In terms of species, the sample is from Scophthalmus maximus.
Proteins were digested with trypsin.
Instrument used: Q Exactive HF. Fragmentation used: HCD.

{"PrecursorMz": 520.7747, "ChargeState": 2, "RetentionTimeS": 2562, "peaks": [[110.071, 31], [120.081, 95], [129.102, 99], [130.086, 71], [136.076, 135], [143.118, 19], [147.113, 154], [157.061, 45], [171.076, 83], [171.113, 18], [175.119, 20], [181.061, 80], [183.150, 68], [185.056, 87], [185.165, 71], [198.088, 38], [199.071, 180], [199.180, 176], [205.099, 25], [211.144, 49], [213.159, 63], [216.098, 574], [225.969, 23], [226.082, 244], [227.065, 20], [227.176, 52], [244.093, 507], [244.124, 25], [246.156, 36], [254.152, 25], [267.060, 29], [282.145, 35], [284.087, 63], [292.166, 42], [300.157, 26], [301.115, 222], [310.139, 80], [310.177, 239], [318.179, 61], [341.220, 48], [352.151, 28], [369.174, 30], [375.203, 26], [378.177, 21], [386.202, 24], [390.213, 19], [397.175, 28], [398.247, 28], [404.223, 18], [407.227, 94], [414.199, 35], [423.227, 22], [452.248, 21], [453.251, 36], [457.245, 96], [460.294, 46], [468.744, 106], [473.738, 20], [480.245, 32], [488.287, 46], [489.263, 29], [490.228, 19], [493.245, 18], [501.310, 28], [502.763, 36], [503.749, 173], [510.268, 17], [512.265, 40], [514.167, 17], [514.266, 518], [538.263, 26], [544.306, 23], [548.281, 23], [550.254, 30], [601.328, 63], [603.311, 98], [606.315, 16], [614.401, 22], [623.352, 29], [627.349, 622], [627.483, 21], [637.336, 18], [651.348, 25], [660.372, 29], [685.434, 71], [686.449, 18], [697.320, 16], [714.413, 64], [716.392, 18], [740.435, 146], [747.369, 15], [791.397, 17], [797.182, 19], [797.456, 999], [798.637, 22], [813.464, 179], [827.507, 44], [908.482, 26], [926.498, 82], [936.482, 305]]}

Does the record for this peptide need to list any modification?
Negative.

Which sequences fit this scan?
NEGILGFYK
Certainty: secure

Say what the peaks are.
797.456 [y7], 627.349 [y5], 216.098 [a2], 514.266 [y4], 244.093 [b2], 226.082 [b2-H2O], 310.177 [y2], 301.115 [b3], 199.180 [internal IL-CO], 147.113 [y1], 740.435 [y6], 136.076 [immonium Y], 129.102 [y1-H2O], 457.245 [y3], 120.081 [immonium F], 926.498 [y8], 130.086 [y1-NH3], 284.087 [b3-NH3], 318.179 [internal LGF], 227.176 [internal IL], 341.220 [internal GILG], 292.166 [y2-H2O], 512.265 [p-NH3 2+], 414.199 [b4], 282.145 [internal EGI-H2O], 397.175 [b4-NH3], 300.157 [internal EGI], 908.482 [y8-H2O], 205.099 [internal GF], 386.202 [a4], 227.065 [b2-NH3], 143.118 [internal GI-CO], 171.113 [internal GI]

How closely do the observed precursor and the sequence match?
Theory gives m/z 520.7742; the error is then +1.0 ppm.

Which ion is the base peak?
The signal at m/z 797.456 is annotated y7: the last 7 residues (GILGFYK), charge 1+.